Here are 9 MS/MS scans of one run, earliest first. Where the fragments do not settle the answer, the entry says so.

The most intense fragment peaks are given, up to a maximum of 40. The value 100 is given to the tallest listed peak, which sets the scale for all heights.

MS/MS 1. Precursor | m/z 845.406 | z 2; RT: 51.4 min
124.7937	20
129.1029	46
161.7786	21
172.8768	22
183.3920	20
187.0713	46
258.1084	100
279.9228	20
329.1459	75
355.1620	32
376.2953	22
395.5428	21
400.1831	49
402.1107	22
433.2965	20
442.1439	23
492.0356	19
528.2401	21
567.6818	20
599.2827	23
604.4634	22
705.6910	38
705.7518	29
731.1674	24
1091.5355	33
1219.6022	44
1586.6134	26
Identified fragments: 258.1084 (b3+), 329.1459 (b4+), 400.1831 (b5+), 187.0713 (b2+), 1219.6022 (y13+), 1091.5355 (y11+), 599.2827 (b8+), 528.2401 (b7+)
Best candidate: DAAAAAGASAQQAGKSISD, 0.90

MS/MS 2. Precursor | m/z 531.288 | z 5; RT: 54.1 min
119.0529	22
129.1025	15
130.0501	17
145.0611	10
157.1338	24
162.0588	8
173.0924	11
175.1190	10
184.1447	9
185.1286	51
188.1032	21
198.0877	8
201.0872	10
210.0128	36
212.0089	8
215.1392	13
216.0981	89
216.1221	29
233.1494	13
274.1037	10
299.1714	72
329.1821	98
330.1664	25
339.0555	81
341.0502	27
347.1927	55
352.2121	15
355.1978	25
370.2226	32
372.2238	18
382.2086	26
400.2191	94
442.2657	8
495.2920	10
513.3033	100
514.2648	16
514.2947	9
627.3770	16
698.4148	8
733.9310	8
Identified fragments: 627.3770 (y11++), 129.1025 (y1-H2O+), 173.0924 (a2+), 201.0872 (b2+), 733.9310 (y14++), 698.4148 (y13++), 442.2657 (y12+++)
Best candidate: AQ(deam)EEVQKSADVAAAPVVKEKPITDK, 0.55

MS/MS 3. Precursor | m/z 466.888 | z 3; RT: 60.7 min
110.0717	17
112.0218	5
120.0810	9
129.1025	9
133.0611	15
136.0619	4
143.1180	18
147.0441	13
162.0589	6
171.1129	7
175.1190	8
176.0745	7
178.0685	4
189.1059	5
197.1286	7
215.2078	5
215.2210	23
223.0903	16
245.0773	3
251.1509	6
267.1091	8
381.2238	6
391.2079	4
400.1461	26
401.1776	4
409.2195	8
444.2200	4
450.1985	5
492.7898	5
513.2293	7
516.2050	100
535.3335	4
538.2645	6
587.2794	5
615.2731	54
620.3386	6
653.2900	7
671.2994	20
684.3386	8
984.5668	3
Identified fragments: 516.2050 (b4+), 615.2731 (b5+), 400.1461 (y3+), 671.2994 (y6+), 143.1180 (internal-LG-CO), 110.0717 (immonium H), 267.1091 (internal-HE), 409.2195 (internal-GTLH), 653.2900 (y6-H2O+), 171.1129 (internal-LG), 513.2293 (y4+), 251.1509 (internal-LH), 587.2794 (a5+), 401.1776 (b3+), 245.0773 (y2-H2O+)
Best candidate: RDEDVLGTLHED, 0.99

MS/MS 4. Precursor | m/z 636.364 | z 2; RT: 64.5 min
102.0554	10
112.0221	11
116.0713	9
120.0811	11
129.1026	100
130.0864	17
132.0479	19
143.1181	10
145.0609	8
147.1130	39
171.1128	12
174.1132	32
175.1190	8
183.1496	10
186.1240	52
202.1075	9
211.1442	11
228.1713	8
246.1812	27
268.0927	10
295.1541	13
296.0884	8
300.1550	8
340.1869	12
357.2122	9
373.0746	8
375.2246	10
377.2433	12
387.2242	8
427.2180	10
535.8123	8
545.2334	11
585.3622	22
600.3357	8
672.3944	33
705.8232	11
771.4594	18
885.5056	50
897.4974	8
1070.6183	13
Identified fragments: nothing assigned
Best candidate: not identified

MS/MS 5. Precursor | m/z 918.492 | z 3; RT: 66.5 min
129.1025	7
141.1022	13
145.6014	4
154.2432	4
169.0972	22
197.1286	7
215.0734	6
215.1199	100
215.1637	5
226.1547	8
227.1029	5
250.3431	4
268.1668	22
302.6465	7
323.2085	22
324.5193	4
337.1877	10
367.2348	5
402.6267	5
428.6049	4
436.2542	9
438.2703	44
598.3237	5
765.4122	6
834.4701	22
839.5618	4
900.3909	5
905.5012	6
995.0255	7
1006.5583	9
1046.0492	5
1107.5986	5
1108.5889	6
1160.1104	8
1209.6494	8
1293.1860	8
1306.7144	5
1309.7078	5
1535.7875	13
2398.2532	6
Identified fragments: 438.2703 (y4+), 268.1668 (internal-PAV), 169.0972 (b2+), 323.2085 (y3-H2O+), 834.4701 (y8+), 141.1022 (a2+), 1535.7875 (y15+), 337.1877 (b4+), 436.2542 (b5+), 1006.5583 (y10+), 226.1547 (y2-H2O+), 1293.1860 (y25++), 995.0255 (y19++), 905.5012 (y9+), 765.4122 (b8+), 367.2348 (internal-PAVV), 1309.7078 (y13+), 1107.5986 (y11+)
Best candidate: PAPAVVETPVKEPETTTTAPVAEPPKP, 0.90

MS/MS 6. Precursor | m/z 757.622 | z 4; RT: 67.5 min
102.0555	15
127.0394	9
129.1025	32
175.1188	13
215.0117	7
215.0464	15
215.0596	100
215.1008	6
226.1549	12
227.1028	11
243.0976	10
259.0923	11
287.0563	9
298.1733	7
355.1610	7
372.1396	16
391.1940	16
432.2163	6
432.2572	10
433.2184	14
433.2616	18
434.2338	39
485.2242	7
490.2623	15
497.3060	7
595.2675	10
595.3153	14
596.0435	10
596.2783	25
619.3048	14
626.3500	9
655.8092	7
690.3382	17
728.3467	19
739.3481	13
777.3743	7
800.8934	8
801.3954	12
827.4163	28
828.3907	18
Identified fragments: 827.4163 (b7+), 690.3382 (y6+), 391.1940 (y3+), 490.2623 (y4+), 102.0555 (immonium E), 619.3048 (y5+), 175.1188 (y1+), 801.3954 (y15-NH3++), 626.3500 (internal-PKVATE), 800.8934 (y15-H2O++), 497.3060 (internal-PKVAT), 355.1610 (internal-PEQ), 655.8092 (b11++), 777.3743 (y7+)
Best candidate: (carb)-AEEIKNVPEQEVPKVATEESSAEVTDR, 0.30; or AEEIK(carb)NVPEQEVPKVATEESSAEVTDR, 0.05
The site of the modification is ambiguous.

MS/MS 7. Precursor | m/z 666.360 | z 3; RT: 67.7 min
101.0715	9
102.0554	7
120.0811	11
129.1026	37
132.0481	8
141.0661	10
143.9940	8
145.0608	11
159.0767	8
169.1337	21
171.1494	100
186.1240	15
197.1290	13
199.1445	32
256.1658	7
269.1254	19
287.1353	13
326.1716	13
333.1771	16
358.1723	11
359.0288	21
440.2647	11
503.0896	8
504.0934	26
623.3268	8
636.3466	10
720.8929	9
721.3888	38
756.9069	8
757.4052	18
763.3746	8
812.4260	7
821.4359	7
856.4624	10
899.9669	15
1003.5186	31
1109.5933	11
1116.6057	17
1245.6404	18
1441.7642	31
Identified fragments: 171.1494 (a2+), 721.3888 (y14++), 199.1445 (b2+), 1003.5186 (y10+), 1441.7642 (y14+), 169.1337 (internal-PV-CO), 269.1254 (internal-GTQ-H2O), 1245.6404 (y12+), 1116.6057 (y11+), 333.1771 (y3+), 899.9669 (y18++), 186.1240 (internal-GK), 197.1290 (internal-PV), 287.1353 (internal-GTQ), 326.1716 (internal-PVQ(deam)), 145.0608 (internal-GS), 358.1723 (internal-GTQA), 141.0661 (internal-GT-H2O), 101.0715 (immonium Q), 623.3268 (y12++), 756.9069 (y15++), 159.0767 (internal-GT), 102.0554 (immonium E), 256.1658 (b3+), 812.4260 (y16-NH3++)
Best candidate: VVGTQAPVQ(deam)LGSLRAADGKE, 0.90

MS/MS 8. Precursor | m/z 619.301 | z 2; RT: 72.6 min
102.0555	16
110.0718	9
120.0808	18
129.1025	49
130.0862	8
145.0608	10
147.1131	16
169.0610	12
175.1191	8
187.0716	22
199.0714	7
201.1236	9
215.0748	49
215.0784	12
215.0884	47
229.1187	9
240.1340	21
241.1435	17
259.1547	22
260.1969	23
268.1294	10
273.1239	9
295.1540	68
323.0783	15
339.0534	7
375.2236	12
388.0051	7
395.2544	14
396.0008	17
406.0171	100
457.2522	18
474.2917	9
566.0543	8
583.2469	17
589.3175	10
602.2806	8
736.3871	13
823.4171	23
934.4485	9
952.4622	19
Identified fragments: 129.1025 (y1-H2O+), 823.4171 (y7+), 260.1969 (y2+), 187.0716 (b2+), 952.4622 (y8+), 120.0808 (immonium F), 102.0555 (a1+), 147.1131 (y1+), 736.3871 (y6+), 375.2236 (y3+), 169.0610 (b2-H2O+), 268.1294 (b3-H2O+), 589.3175 (y5+), 474.2917 (y4+), 934.4485 (y8-H2O+), 130.0862 (y1-NH3+)
Best candidate: EGVESFDVDIK, 0.99

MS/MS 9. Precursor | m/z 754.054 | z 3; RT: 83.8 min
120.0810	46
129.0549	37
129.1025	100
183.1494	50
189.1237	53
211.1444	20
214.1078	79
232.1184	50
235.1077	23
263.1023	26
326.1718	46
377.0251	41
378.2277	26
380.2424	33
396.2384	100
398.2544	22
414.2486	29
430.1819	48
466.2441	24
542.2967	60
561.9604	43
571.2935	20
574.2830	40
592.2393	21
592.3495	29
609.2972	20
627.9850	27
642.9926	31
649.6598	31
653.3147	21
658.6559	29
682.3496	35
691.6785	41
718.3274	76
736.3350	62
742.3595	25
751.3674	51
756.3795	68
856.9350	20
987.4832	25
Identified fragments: 129.1025 (y1-H2O+)
Best candidate: ECVSLLLEN[+0.9840]GAAVTLQNLDEK, 0.35; or ECVSLLLENGAAVTLQNLDEK with an M+1 precursor, 0.10; or ECVSLLLENGAAVTLQN[+0.9840]LDEK, 0.05
A deamidated peptide is hard to tell from a heavier isotope of the unmodified one.

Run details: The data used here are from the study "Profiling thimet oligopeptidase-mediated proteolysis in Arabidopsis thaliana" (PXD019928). The sample is from Arabidopsis thaliana. Label-free peptidomics compares the endogenous leaf peptidome of wild-type Arabidopsis (Col-0) with a top1top2 thimet oligopeptidase double knockout to find putative TOP substrates in vivo. Three biological replicates per genotype were grown for 6 weeks and leaves harvested. Digest: trypsin. Acquired on Q Exactive HF-X.